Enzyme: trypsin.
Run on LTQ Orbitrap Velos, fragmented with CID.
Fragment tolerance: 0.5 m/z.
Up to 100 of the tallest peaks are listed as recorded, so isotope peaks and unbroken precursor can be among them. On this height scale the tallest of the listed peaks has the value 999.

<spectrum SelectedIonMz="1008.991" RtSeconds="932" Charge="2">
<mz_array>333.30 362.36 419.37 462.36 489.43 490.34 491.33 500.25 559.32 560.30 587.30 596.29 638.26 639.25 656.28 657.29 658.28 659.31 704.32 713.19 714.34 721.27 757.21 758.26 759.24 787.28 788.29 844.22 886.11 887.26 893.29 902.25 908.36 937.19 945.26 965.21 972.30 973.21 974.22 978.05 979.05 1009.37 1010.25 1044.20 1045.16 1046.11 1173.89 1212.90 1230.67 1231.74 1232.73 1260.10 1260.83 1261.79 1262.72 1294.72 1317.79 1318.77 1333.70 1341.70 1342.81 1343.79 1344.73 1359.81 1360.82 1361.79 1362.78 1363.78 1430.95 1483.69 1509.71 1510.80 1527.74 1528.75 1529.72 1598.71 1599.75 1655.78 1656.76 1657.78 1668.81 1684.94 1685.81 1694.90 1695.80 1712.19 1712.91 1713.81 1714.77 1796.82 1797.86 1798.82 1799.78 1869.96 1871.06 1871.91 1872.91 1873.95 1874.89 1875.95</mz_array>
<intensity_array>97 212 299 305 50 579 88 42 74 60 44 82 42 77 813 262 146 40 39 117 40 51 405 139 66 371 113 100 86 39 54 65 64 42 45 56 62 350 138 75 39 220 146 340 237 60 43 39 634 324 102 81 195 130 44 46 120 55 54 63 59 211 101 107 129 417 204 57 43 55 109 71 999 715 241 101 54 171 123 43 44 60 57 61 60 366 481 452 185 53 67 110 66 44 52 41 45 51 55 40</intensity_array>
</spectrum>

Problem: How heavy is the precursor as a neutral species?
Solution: Applying (m/z − 1.00728) × 2 yields 2015.967 Da.

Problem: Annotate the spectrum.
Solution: 333.30: y3 +ASR, 656.28: y6 +PPE, 757.21: y7 +T, 1044.20: y10 +GTE, 1230.67: y12 +GE, 1359.81: y13 +E, 1527.74: y15 +PA, 1598.71: y16 +A, 1655.78: y17 +G, 362.36: b1 +[iTRAQ8plex]-G, 419.37: b2 +G, 490.34: b3 +A, 787.28: b6 +PAE, 844.22: b7 +G, 1260.83: b11, 1361.79: b12 +T, 1684.94: b15 +PPE, 638.26: y6-H2O, 1341.70: y13-H2O, 1509.71: y15-H2O, 1343.79: b12-H2O, 1333.70: a12, 462.36: y4 or a3, 491.33: b3 isotope, 657.29: y6 isotope, 758.26: y7 isotope, 788.29: b6 isotope, 1045.16: y10 isotope, 1231.74: y12 isotope, 1261.79: b11 isotope, 1342.81: y13-H2O isotope, 1344.73: b12-H2O isotope, 1362.78: b12 isotope, 1528.75: y15 isotope, 1599.75: y16 isotope, 1656.76: y17 isotope, 1685.81: b15 isotope

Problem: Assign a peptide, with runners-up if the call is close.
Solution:
- [iTRAQ8plex]-GGAPAEGEGTETPPEASR (0.99)

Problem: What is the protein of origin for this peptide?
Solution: DNA (cytosine-5)-methyltransferase 3A (Dnmt3a, Q1LZ53, Rattus norvegicus), residues 109 to 126.